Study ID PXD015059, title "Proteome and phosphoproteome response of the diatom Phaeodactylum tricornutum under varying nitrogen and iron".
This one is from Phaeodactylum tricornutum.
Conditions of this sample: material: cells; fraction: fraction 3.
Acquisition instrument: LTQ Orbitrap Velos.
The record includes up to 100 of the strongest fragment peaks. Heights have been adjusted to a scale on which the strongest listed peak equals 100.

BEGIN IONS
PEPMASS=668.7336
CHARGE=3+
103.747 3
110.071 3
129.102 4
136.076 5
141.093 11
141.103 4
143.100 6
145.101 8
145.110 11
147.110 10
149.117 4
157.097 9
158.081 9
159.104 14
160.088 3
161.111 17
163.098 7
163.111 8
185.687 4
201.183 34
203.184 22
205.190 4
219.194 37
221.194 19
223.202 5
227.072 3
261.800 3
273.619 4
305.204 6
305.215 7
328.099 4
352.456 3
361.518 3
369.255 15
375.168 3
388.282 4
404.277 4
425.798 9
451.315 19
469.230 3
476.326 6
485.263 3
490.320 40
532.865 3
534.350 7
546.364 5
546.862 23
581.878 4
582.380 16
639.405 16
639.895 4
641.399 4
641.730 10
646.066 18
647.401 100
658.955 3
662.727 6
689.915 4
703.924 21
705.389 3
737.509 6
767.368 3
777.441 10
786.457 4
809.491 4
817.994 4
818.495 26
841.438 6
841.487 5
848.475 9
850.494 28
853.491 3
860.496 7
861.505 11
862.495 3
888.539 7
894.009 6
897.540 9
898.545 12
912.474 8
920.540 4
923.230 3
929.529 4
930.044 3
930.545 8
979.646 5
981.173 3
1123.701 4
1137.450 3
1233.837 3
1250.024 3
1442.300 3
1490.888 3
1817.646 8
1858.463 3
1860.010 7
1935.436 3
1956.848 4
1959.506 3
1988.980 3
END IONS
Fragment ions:
m/z 451.315: y_1
m/z 841.438: y_4
m/z 912.474: y_5
m/z 737.509: b_1
m/z 369.255: b_1^2
m/z 425.798: b_2^2
m/z 979.646: b_3
m/z 490.320: b_3^2
m/z 546.862: b_4^2
m/z 582.380: b_5^2
m/z 639.405: b_6^2
m/z 703.924: b_7^2
m/z 777.441: b_8^2
m/z 534.350: y_2-CH4SO
m/z 848.475: y_5-CH4SO
m/z 647.401: prec-CH4SO^3
m/z 662.727: prec-H2O^3
m/z 305.215: whole tag
Leading candidate: (+304.21)-K(+304.21)LEIANEM(+15.99)K(+304.21) (99%)
Calculated mass: 2003.1853 Da
Mass error: -3.2 ppm
Cleavages seen: 8 of 8
Precursor neutral mass: 2003.179 Da
Stretches of unproven order: none